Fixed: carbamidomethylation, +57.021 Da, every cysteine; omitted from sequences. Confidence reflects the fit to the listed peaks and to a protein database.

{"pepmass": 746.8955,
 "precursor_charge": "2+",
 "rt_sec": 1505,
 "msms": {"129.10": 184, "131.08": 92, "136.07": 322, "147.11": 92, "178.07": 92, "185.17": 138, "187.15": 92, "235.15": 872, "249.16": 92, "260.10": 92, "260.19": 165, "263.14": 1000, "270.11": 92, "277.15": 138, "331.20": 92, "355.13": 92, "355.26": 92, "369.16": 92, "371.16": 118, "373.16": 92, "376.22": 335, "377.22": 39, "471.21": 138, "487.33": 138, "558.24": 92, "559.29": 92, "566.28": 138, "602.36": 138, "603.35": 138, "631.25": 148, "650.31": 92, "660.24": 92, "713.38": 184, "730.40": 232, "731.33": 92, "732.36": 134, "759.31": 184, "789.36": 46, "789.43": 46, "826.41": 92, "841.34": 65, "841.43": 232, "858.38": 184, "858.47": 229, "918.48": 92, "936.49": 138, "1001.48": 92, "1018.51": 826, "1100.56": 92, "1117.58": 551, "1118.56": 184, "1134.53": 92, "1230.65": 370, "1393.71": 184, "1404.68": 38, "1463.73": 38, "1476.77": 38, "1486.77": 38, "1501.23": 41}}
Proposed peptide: VYIVCQQDQVIK
Posterior probability: 99%
Modifications: only the fixed ones
Theoretical neutral mass: 1491.7756 Da
Bonds covered: 11 of 11
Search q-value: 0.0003
Protein's organism: Cicer arietinum
Measured neutral mass: 1491.776 Da
Stretches of unproven order: none
Peak identities: y1 147.11, y2 260.19, y4 487.33, y5 602.36, y6 730.40, y7 858.47, y8 1018.51, y9 1117.58, y9^2 559.29, y10 1230.65, y11 1393.71, b2 263.14, b3 376.22, b9 1134.53, y1-18 129.10, y6-17 713.38, y7-17 841.43, y8-17 1001.48, y9-17 1100.56, a2 235.15

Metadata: The sample comes from Cicer arietinum. Peptides were generated by digestion with trypsin. Measurements were performed with TripleTOF 6600 as the instrument.